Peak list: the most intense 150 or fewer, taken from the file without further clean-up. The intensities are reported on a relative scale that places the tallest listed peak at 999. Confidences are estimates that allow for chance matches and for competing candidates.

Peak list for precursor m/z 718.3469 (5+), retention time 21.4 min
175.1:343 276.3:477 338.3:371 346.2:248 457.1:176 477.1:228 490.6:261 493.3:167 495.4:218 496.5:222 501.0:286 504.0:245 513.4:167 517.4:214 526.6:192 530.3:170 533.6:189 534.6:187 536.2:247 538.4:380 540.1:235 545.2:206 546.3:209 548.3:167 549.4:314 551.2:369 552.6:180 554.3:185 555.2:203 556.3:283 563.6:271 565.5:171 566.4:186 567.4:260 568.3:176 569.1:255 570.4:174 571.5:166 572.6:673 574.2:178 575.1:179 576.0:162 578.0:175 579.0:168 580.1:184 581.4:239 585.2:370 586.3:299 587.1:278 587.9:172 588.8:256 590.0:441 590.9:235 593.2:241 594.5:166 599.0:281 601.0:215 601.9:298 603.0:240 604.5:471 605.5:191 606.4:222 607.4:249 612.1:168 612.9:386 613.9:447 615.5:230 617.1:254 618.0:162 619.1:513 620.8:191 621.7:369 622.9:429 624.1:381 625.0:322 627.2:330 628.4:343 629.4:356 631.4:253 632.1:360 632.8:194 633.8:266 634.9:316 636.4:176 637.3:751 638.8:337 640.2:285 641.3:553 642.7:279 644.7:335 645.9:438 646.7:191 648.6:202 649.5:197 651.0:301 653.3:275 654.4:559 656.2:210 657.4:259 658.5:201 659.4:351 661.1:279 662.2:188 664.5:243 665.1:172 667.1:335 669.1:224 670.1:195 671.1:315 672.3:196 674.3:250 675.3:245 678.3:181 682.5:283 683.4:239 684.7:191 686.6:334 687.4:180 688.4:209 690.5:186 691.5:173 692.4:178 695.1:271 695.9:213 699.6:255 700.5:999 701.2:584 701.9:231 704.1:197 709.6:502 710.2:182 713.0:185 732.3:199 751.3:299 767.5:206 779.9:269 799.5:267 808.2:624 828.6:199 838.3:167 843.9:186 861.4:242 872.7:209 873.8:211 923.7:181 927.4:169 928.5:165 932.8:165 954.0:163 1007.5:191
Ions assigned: 175.1: y(1); 276.3: y(2); 540.1: b(5); 669.1: b(6); 701.2: y(21)^3 or b(13)^2; 808.2: y(17)^2; 861.4: y(7); 872.7: y(18)^2; 1007.5: b(9)
Assignment: SEGHEEKPLPPAQSQTQEGGPAAGKASGADQRDTR
Confidence: almost certain
Alternative assignments: none
Cleavages seen: 8 of 34
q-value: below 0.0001

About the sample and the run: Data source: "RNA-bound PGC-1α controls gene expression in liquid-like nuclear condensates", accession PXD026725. Origin (species): Mus musculus. The sample was digested using trypsin. The fragment scans are low resolution (about ±0.5 m/z).